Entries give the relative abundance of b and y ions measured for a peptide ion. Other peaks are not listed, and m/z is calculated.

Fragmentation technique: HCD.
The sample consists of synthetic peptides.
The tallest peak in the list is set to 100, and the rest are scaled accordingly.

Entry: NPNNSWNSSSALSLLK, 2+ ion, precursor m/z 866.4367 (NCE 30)
147.113,64 = y1+
212.103,76 = b2+
260.197,42 = y2+
326.146,27 = b3+
373.281,23 = y3+
440.189,11 = b4+
460.313,52 = y4+
527.221,14 = b5+
573.397,30 = y5+
713.300,8 = b6+
731.466,28 = y7+
809.415,58 = y15++
818.498,57 = y8+
827.343,8 = b7+
905.530,65 = y9+
1019.573,100 = y10+
1205.652,58 = y11+
1292.684,56 = y12+
1406.727,56 = y13+
1520.770,13 = y14+

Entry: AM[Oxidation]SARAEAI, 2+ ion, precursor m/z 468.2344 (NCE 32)
132.102,25 = y1+
203.139,12 = y2+
219.080,8 = b2+
630.357,11 = y6+
717.389,100 = y7+
733.330,21 = b7+
804.367,12 = b8+
864.424,4 = y8+

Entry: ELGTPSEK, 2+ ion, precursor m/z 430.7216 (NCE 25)
147.113,12 = y1+
230.624,5 = y4++
243.134,9 = b2+
276.155,7 = y2+
281.148,4 = y5++
363.187,5 = y3+
460.240,100 = y4+
561.288,5 = y5+
618.309,45 = y6+

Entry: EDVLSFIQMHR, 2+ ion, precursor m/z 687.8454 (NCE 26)
175.119,10 = y1+
245.077,33 = b2+
312.178,11 = y2+
344.145,47 = b3+
416.218,1 = y6++
443.218,13 = y3+
457.229,8 = b4+
459.734,11 = y7++
516.276,24 = y8++
544.261,5 = b5+
565.811,25 = y9++
571.277,30 = y4+
623.324,6 = y10++
684.361,34 = y5+
691.330,4 = b6+
804.414,3 = b7+
831.429,40 = y6+
918.461,100 = y7+
932.472,2 = b8+
1031.546,42 = y8+
1063.513,1 = b9+
1130.614,4 = y9+
1200.572,3 = b10+